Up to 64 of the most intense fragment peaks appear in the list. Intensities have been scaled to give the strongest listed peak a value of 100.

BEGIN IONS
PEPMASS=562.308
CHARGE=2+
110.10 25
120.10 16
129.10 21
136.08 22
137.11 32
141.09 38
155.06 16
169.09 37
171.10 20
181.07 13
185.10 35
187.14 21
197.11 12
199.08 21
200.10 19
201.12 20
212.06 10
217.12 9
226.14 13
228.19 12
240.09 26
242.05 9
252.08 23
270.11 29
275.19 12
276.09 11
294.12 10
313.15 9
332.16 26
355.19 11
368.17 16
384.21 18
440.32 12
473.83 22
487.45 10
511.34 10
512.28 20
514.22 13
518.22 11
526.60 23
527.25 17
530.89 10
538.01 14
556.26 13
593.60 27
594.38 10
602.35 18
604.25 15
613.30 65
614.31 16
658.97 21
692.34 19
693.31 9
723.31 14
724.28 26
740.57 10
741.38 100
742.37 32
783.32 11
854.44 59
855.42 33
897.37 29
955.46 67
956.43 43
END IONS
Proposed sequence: APTIQTQAQR[+10.0083]
Confidence in the match: 0.99
Other possibilities: none
Modified residues: a heavy SILAC label on R10
Formula: C40[13C]6H80N12[15N]4O16
Calculated mass: 1122.6021 Da
Matched intensity: 47%
Backbone bonds with an ion: 8 of 9
Protein: RNA polymerase II-associated factor 1 homolog (PAF1, Q8N7H5)
Measured neutral mass: 1122.601 Da
Residues the ladder does not order: A1-P2
Ion assignments: 185.10 y1 +R[+10.0083], 313.15 y2 +Q, 384.21 y3 +A, 512.28 y4 +Q, 613.30 y5 +T, 741.38 y6 +Q, 854.44 y7 +I, 955.46 y8 +T, 169.09 b2 +AP, 270.11 b3 +T, 511.34 b5 +IQ, 252.08 b3-H2O, 141.09 a2, 242.05 a3, 355.19 a4, 723.31 b7-NH3 or y6-H2O, 614.31 y5 M+1, 742.37 y6 M+1, 855.42 y7 M+1, 956.43 y8 M+1

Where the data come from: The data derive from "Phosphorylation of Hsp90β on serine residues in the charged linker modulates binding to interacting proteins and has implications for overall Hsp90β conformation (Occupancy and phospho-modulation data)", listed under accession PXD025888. Taxonomy: Homo sapiens. Measurements were performed with Orbitrap Fusion as the instrument. Fragments were measured at unit resolution, so match them within 0.5 m/z.